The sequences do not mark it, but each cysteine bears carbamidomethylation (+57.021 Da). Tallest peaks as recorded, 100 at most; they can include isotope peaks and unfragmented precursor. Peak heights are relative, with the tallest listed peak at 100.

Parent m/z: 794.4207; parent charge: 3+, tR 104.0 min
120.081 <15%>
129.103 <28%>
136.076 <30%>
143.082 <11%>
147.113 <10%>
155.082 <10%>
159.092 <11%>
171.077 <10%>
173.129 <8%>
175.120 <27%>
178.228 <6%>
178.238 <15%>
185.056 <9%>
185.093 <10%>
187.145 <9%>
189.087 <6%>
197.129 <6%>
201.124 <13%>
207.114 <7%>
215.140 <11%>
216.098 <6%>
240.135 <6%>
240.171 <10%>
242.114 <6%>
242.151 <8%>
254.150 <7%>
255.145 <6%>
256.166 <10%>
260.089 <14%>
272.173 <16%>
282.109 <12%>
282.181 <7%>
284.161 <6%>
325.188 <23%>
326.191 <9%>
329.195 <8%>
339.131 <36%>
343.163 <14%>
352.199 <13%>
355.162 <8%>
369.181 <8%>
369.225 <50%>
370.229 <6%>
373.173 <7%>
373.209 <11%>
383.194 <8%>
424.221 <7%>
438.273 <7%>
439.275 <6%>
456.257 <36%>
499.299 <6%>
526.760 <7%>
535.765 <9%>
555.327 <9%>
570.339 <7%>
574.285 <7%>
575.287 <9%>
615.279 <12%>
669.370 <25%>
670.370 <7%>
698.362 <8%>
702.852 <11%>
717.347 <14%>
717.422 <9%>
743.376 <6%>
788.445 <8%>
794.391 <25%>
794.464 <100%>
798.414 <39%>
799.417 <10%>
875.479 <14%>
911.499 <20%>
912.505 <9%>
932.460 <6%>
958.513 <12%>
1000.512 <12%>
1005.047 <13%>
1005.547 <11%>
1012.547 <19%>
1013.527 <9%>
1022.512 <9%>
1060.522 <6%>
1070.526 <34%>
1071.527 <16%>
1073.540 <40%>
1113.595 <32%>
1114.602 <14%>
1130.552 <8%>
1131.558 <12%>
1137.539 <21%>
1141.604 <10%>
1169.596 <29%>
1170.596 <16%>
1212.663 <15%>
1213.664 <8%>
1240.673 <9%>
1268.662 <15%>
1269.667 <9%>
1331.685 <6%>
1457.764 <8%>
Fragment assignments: 175.120 y1, 255.145 y2-NH3, 256.166 internal-GVV, 260.089 b2, 272.173 y2, 284.161 internal-VSP, 343.163 internal-ENV, 352.199 y3-NH3, 355.162 b3-H2O, 369.225 y3, 370.229 y3 isotope, 373.173 b3, 456.257 y4, 526.760 b10-H2O++, 535.765 b10++, 555.327 y5, 669.370 y6, 670.370 y19+++, 798.414 y7, 799.417 y7 isotope, 911.499 y8, 912.505 y8 isotope, 1005.047 y19++, 1005.547 y19++ isotope, 1012.547 y9, 1070.526 b10, 1071.527 b10 isotope, 1113.595 y10, 1114.602 y10 isotope, 1141.604 a11, 1169.596 b11, 1170.596 b11 isotope, 1212.663 y11, 1213.664 y11 isotope, 1240.673 a12, 1268.662 b12, 1269.667 b12 isotope
Shortlist: {"[+43.0058]-DTLTSRPAQGVVTTLENVSPPR": "80%"}
Neutral mass: 2380.240 Da

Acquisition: The specimen is from Homo sapiens. Sample details: material: nucleus pulposus; treatment: ex vivo explant culture with heavy arginine and lysine in hypoxia (1% oxygen); time: 7 days; medium: arginine- and lysine-free alpha-MEM with 10% dialysed FBS, Arg6 and Lys4. Digestion enzyme: trypsin. Fragmentation: HCD; instrument: Orbitrap Fusion Lumos.